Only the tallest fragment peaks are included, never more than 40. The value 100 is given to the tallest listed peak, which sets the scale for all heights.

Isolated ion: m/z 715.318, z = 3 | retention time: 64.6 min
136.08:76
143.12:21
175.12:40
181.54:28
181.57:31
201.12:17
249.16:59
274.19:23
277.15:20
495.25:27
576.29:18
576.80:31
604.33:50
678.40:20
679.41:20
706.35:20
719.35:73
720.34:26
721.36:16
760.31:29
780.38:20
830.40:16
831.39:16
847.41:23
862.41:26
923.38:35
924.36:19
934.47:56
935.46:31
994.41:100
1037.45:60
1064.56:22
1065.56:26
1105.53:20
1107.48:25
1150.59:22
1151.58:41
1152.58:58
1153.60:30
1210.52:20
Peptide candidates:
#1 DLAGHCYYALCSQDCQVVR, probability 99%
Formula: C90H138N26O29S3 | Intensity explained: 43% | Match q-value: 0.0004 | Source protein: Mucin-5AC (MUC5AC, P98088) | Residues: 4802-4820 | Taxon: Homo sapiens | Measured neutral mass: 2142.932 Da | Order not fixed by the main ion series: D1-Y7, C15-V17
Marked peaks: 136.08 [immonium Y]; 175.12 [y1]; 201.12 [a2]; 274.19 [y2]; 604.33 [y5]; 719.35 [y6]; 760.31 [b7]; 847.41 [y7]; 923.38 [b8]; 994.41 [b9]; 1037.45 [y9]; 1107.48 [b10]; 1210.52 [b11]

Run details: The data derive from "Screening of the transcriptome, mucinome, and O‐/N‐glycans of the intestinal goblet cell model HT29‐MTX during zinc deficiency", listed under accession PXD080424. Organism of origin: Homo sapiens. Enzyme: trypsin. Tandem mass spectra were obtained on Orbitrap Eclipse by means of HCD fragmentation.